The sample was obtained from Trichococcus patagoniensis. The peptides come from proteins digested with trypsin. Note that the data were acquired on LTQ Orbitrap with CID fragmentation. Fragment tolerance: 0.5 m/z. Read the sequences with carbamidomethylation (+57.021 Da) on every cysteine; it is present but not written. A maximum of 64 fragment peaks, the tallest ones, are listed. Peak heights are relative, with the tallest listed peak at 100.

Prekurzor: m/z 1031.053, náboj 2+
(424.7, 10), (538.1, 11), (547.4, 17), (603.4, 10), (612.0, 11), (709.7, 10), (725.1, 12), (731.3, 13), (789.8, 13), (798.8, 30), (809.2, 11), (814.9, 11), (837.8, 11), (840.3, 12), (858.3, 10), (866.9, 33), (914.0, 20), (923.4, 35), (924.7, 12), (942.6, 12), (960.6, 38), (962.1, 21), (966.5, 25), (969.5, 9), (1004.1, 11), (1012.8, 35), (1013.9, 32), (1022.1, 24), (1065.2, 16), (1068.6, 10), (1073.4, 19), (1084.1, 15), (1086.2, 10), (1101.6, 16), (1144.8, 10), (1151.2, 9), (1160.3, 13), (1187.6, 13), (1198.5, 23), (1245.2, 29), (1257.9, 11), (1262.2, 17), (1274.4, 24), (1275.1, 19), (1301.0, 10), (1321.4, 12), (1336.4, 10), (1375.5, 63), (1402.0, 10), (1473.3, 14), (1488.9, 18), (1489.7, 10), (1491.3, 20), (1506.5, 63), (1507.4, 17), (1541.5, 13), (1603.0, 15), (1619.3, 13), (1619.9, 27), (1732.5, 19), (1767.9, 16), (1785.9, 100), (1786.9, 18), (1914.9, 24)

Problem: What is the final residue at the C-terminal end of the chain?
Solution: Residue: lysine (K).

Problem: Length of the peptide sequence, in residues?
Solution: It has 19 residues.

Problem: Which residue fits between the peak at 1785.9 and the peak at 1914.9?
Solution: Observed 129.0, residue mass 129.0, matched to glutamate (E).

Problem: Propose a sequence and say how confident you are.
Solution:
  NTILIMTSNLGATALRDEK: almost certain, 99%

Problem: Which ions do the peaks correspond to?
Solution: 538.1 b5-NH3, 547.4 y4, 731.3 y6, 866.9 y16++, 923.4 y17++, 960.6 y9, 1022.1 precursor-H2O++, 1073.4 y10, 1101.6 b10, 1187.6 y11, 1274.4 y12, 1375.5 y13, 1506.5 y14, 1507.4 y14 13C, 1619.9 y15, 1767.9 b17-H2O, 1785.9 b17, 1786.9 b17 13C, 1914.9 b18

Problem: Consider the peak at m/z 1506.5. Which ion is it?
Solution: Ion: y14. m/z: 1506.5. Corresponds to the last 14 residues (MTSNLGATALRDEK), charge 1+.

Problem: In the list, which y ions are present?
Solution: y4, y6, y9, y10, y11, y12, y13, y14, y15, y16 and y17.

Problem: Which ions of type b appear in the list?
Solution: b10, b17 and b18.